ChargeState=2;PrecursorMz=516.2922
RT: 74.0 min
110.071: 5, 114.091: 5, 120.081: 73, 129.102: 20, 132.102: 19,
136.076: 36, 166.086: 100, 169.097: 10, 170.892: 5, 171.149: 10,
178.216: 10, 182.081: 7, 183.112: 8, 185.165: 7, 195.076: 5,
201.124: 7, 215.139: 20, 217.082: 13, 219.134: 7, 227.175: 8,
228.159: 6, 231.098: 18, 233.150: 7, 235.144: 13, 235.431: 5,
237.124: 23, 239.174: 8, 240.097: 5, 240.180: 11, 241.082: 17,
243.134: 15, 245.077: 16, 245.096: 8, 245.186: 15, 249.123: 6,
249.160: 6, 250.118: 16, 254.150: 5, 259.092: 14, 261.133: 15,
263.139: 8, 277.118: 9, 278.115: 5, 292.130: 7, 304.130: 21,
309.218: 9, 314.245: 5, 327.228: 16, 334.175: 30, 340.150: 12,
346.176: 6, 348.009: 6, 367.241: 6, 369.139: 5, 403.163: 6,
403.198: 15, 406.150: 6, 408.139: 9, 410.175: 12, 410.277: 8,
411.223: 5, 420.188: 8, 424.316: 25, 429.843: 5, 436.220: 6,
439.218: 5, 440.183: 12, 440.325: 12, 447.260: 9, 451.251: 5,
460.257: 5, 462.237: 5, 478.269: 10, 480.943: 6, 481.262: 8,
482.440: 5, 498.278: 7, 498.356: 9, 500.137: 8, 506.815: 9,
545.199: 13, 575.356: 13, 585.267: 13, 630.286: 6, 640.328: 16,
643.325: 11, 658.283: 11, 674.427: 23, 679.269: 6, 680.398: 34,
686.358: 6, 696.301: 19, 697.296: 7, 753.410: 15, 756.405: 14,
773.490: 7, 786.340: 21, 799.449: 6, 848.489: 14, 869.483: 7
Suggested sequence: EEVVKLPAF
Certainty: very high
Lower-ranked matches: none found
Theoretical neutral mass: 1030.5699 Da
Mass error: -0.0 ppm
Share of listed intensity explained: 33%
Bonds covered: 7 of 8
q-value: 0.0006
Protein match: Peripheral plasma membrane protein CASK (CASK, O14936)
Taxon: Homo sapiens
Precursor neutral mass: 1030.570 Da
Order not fixed by the main ion series: none
Interpreted peaks: 166.09 (y1+) | 120.08 (imm(F)) | 680.40 (b6-H2O+) | 334.18 (y3+) | 237.12 (y2+) | 674.43 (y6+) | 231.10 (a2+) | 241.08 (b2-H2O+) | 259.09 (b2+) | 848.49 (b8-H2O+) | 575.36 (y5+) | 340.15 (b3-H2O+) | 440.33 (int. VVKL) | 447.26 (y4+) | 410.28 (int. KLPA) | 773.49 (y7+) | 439.22 (b4-H2O+)

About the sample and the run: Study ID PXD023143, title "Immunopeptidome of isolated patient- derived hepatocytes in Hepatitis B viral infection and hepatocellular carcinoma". The sample is from Homo sapiens. Sample details: extract: HLA-I bound peptides (immunoprecipitation). Data were acquired on peptides that had not been treated with a protease. Instrument and fragmentation method: Orbitrap Fusion Lumos, HCD.